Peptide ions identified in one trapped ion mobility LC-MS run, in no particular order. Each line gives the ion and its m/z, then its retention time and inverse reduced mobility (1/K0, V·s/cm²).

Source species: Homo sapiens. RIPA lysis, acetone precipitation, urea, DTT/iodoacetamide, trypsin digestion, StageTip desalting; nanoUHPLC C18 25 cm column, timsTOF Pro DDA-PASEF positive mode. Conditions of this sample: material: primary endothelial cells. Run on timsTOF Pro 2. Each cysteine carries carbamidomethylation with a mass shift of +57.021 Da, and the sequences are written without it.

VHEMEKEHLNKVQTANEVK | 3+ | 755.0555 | 8.6 min | 0.933
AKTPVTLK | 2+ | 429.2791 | 9.5 min | 0.774
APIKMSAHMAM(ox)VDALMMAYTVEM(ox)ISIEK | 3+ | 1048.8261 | 63.3 min | 1.158
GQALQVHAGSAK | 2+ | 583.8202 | 8.3 min | 0.909
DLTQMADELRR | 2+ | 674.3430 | 32.0 min | 0.982
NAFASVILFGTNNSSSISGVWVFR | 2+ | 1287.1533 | 62.3 min | 1.343
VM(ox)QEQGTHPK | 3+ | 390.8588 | 2.7 min | 0.694
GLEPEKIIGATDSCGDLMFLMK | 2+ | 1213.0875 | 56.4 min | 1.302
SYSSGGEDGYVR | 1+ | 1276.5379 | 10.0 min | 1.537
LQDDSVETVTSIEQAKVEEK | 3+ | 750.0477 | 28.0 min | 0.973
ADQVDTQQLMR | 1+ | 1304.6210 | 18.1 min | 1.548
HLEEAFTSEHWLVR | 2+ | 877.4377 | 34.4 min | 1.158
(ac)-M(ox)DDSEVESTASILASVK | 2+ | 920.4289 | 50.0 min | 1.211
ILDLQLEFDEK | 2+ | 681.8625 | 49.2 min | 0.977
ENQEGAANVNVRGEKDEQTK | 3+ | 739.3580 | 7.4 min | 0.943
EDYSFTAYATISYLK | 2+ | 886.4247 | 51.8 min | 1.144
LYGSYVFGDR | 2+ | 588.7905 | 30.1 min | 0.886
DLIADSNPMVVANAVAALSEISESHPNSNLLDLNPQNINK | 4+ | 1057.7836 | 62.9 min | 1.140
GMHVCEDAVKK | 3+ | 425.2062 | 7.8 min | 0.714
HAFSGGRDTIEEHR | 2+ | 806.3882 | 7.6 min | 1.043
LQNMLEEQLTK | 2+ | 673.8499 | 31.4 min | 0.962
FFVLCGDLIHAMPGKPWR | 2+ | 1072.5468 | 53.5 min | 1.295
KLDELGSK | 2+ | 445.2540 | 8.2 min | 0.794
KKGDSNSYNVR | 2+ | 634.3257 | 5.6 min | 0.907
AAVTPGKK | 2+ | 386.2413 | 0.2 min | 0.724
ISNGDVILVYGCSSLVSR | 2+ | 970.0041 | 45.6 min | 1.149
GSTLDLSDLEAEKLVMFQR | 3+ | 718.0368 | 54.2 min | 0.966
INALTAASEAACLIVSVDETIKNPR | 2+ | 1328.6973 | 62.6 min | 1.479
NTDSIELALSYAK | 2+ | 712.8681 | 40.8 min | 0.987
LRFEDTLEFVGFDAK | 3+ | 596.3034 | 53.2 min | 0.855
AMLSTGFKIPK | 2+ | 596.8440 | 30.7 min | 0.932
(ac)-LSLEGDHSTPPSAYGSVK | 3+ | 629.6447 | 21.7 min | 0.846
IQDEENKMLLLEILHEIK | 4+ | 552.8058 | 57.5 min | 0.840
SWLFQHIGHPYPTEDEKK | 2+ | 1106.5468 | 44.0 min | 1.262
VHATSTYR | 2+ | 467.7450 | 5.8 min | 0.807
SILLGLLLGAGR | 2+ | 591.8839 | 61.5 min | 0.951
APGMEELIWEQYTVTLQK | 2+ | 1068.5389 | 57.3 min | 1.256
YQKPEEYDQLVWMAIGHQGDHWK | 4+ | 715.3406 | 46.7 min | 0.916
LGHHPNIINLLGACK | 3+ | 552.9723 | 32.7 min | 0.791
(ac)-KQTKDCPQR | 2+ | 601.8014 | 7.4 min | 0.898
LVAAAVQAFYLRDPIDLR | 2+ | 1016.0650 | 54.9 min | 1.268
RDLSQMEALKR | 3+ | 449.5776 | 13.2 min | 0.751
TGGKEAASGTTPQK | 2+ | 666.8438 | 5.4 min | 0.940
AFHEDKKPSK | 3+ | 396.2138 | 4.2 min | 0.692